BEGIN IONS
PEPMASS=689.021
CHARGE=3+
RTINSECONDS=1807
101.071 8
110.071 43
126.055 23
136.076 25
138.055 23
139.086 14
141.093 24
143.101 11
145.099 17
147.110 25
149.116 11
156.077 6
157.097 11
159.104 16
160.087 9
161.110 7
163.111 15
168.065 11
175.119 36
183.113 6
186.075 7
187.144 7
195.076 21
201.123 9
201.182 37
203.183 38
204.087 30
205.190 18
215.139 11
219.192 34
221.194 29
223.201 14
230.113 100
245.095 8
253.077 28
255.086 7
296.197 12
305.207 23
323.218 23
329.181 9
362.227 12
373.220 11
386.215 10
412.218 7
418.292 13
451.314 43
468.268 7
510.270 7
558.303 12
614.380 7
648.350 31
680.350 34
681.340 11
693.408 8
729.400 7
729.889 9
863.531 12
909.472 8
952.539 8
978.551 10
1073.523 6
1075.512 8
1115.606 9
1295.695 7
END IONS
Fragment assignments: 451.314 -> y1 +K[+304.2054]; 693.408 -> y3 +NQ; 863.531 -> y5 +GL; 978.551 -> y6 +D; 1115.606 -> y7 +H; 558.303 -> y7^2+; 680.350 -> y9^2+ +PM[+15.9949]; 230.113 -> b2 +TQ; 329.181 -> b3 +V; 1295.695 -> y9-CH4SO; 648.350 -> y9-CH4SO^2+; 909.472 -> y13-H2O^2+; 412.218 -> b4-H2O; 101.071 -> imm. Q; 110.071 -> imm. H; 136.076 -> imm. Y
Hits:
  TQVTLYPM[+15.9949]HDGLNQK[+304.2054]: more likely than not
  TQVTLYP[+15.9949]MHDGLNQK[+304.2054]: less likely
From protein: Peptidase M60 domain-containing protein (C7M84_018878, A0A423SGB9)
Protein positions: 116-130
Organism: Penaeus vannamei

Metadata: In terms of species, the sample is from Penaeus vannamei. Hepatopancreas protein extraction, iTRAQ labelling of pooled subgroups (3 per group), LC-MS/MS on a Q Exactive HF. The sample: material: hepatopancreas; treatment: white spot syndrome virus infection; time: 12 h post infection. Proteins were digested with trypsin. Run on Q Exactive HF.